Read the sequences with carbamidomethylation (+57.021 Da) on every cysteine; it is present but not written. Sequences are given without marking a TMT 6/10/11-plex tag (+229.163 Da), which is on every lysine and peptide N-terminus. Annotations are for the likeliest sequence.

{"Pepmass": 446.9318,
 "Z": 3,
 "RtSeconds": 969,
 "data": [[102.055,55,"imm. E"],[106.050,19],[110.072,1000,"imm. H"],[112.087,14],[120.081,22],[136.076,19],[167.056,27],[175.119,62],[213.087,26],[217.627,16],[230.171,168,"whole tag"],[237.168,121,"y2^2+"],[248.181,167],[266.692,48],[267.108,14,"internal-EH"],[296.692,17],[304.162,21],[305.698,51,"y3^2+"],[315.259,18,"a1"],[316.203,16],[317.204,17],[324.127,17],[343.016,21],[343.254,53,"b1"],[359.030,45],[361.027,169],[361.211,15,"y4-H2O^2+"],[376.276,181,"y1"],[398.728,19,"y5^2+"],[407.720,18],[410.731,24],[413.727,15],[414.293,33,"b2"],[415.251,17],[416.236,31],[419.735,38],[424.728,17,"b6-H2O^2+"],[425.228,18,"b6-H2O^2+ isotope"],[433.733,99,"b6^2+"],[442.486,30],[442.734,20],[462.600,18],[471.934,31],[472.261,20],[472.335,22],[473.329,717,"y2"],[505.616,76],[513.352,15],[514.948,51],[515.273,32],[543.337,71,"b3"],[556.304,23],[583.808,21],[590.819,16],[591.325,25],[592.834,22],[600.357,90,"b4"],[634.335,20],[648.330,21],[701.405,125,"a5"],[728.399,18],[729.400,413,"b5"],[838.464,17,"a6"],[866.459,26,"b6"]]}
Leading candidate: IAEGEHPK
Match confidence: 99%
Also possible: n/a
Chemical formula: C54[13C]8H101N13[15N]2O17; Calculated monoisotopic mass: 1337.7709 Da; Mass error: +2.0 ppm; Matched intensity: 71%; Bonds covered: 7 of 7; Neutral mass: 1337.774 Da; Order not fixed by the main ion series: none

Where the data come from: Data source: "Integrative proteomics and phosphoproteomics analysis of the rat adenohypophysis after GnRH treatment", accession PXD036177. Biological source: Rattus norvegicus. Experimental condition: material: adenohypophysis; multiplexed conditions: negative control and GnRH (gonadorelin) treated. The digest was prepared with trypsin. Run on Q Exactive HF, fragmented with HCD.